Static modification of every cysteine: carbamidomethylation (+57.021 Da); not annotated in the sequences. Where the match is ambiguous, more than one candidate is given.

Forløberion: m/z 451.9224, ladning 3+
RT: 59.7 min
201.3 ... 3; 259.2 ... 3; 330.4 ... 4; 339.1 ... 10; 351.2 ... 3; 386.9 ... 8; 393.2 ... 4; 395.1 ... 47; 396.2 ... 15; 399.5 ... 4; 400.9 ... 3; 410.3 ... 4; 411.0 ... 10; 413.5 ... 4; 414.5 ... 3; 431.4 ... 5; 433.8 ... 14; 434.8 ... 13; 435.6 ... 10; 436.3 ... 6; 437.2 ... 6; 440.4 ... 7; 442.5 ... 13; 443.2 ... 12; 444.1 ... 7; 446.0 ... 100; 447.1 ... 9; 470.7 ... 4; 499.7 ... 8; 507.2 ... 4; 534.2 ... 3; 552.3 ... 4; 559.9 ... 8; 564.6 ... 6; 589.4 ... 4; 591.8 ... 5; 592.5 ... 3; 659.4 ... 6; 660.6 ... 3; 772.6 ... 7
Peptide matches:
* ESLHPLLEFLR [0.95]
Calculated mass: 1352.7452 Da; Precursor error: +0.1 ppm; Intensity explained: 29%; Backbone bonds with an ion: 1 of 10; Order taken from the database: E1-F9, L10-R11
Marked peaks: b9²⁺ (534.2), b7-H2O²⁺ or y6-H2O²⁺ (386.9), precursor-H2O³⁺ (446.0)

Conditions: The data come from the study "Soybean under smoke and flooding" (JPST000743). Proteins were digested with trypsin. Tandem mass spectra were obtained on LTQ Orbitrap. Fragment m/z values are accurate only to about 0.5.